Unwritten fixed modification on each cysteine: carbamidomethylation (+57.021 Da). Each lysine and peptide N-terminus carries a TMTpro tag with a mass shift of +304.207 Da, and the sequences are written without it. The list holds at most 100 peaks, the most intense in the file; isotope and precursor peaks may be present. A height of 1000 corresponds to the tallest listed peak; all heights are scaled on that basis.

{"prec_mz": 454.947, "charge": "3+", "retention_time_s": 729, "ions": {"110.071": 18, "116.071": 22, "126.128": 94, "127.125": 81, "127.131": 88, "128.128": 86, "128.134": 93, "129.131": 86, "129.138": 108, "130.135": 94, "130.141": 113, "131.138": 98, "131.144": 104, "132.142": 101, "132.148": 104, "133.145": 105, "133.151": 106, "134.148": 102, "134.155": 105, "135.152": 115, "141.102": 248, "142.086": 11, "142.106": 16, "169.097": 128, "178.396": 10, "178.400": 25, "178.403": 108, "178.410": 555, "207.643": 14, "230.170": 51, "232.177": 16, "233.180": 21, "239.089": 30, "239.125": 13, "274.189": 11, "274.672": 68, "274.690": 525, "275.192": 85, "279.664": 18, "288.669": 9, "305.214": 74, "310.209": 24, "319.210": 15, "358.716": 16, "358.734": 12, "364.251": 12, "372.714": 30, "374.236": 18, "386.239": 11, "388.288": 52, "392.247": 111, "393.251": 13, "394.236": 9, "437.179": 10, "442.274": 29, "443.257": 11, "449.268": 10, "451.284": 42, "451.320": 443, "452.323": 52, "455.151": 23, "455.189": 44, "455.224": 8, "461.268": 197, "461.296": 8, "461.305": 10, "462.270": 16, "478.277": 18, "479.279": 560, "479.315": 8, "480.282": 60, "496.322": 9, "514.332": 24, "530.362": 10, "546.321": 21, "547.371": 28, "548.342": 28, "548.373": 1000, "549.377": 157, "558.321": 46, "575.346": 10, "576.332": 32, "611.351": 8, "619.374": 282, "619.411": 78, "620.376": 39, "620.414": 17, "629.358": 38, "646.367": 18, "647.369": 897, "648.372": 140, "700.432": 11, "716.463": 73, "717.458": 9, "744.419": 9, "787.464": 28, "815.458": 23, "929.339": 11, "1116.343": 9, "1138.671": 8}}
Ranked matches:
  SSPAPAPK (almost certain, 99%)
Formula: C49[13C]14H105N11[15N]4O17
Calculated monoisotopic mass: 1361.8164 Da
Explained intensity: 83%
Bonds covered: 7 of 7
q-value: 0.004
From protein: Zyxin (ZYX, Q15942)
Neutral mass: 1361.819 Da
What each peak is:
126.128 reporter
127.125 reporter
127.131 reporter
128.128 reporter
128.134 reporter
129.131 reporter
129.138 reporter
130.135 reporter
130.141 reporter
131.138 reporter
131.144 reporter
132.142 reporter
132.148 reporter
133.145 reporter
133.151 reporter
134.148 reporter
134.155 reporter
135.152 reporter
141.102 PA-28 internal
142.106 PA-28 internal isotope
169.097 PA internal
274.690 y(2)^2+
275.192 y(2)^2+ isotope
305.214 whole tag
310.209 y(3)^2+
358.734 y(4)^2+
364.251 a(1)
392.247 b(1)
393.251 b(1) isotope
449.268 precursor-17^3+
451.284 a(2)
451.320 y(1)
452.323 y(1) isotope
461.268 b(2)-18
462.270 b(2)-18 isotope
479.279 b(2)
480.282 b(2) isotope
530.362 y(2)-18
548.342 a(3)
548.373 y(2)
549.377 y(2) isotope
558.321 b(3)-18
576.332 b(3)
619.374 a(4)
619.411 y(3)
620.376 a(4) isotope
620.414 y(3) isotope
629.358 b(4)-18
647.369 b(4)
648.372 b(4) isotope
716.463 y(4)
744.419 b(5)
787.464 a(6)
815.458 b(6)

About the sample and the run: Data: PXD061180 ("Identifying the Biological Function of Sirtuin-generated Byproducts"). Sampled organism(s): Homo sapiens. Conditions of this sample: strain: HCT116; material: cell lysate; extract: soluble fraction after 48-58 °C heat gradient; multiplexed treatments: water control, O-acetyl-ADP-ribose, ADP-ribose, nicotinamide, NAD, AMP (1 mM each). Peptides were generated by digestion with trypsin. Fragmentation by HCD; spectra measured on Orbitrap Fusion Lumos.